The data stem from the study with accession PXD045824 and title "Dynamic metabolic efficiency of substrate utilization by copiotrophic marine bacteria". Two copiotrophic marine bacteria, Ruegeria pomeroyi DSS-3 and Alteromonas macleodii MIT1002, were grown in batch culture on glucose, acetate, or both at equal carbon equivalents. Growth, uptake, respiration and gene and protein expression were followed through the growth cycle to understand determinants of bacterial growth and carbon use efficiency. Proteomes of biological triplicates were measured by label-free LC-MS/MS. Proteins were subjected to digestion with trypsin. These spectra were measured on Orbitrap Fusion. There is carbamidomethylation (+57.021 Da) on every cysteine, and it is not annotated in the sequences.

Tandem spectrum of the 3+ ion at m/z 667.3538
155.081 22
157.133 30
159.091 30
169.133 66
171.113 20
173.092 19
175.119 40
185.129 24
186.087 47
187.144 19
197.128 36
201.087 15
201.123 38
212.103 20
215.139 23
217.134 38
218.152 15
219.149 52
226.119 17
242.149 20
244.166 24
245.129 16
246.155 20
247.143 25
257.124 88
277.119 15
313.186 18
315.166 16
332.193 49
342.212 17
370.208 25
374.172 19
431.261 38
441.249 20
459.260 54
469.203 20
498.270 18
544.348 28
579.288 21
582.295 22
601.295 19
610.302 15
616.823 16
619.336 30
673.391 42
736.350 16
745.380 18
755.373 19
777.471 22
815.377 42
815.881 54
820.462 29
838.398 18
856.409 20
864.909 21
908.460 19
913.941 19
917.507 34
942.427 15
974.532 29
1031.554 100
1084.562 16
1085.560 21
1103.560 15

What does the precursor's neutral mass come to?
1999.040 Da, obtained as 3 × (m/z − 1.00728).

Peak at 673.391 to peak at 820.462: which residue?
The gap amounts to 147.071; the matching residue is phenylalanine (F) at residue mass 147.068.

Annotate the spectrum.
mz,ion
186.087,internal AGG
201.123,y2-NH3
212.103,internal GGP
218.152,y2
242.149,internal IAG
257.124,b3
313.186,internal QIA
315.166,y3-NH3
332.193,y3
342.212,a4
370.208,b4
374.172,internal PFE
431.261,y4
441.249,b5
459.260,y8^2+
498.270,b6
544.348,y5
673.391,y6
755.373,b9
820.462,y7
838.398,b10-H2O
856.409,b10
917.507,y8
974.532,y9
1031.554,y10

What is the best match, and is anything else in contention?
AGQIAGGAETIGGPFELVNAK
Confidence in the match: high

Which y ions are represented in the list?
y2, y3, y4, y5, y6, y7, y8, y9 and y10.

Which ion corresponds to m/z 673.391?
The m/z 673.391 peak is y6, meaning the last 6 residues (ELVNAK), charge 1+.

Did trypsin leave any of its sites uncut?
Missed cleavages: none.

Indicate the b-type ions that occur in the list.
b3, b4, b5, b6, b9 and b10.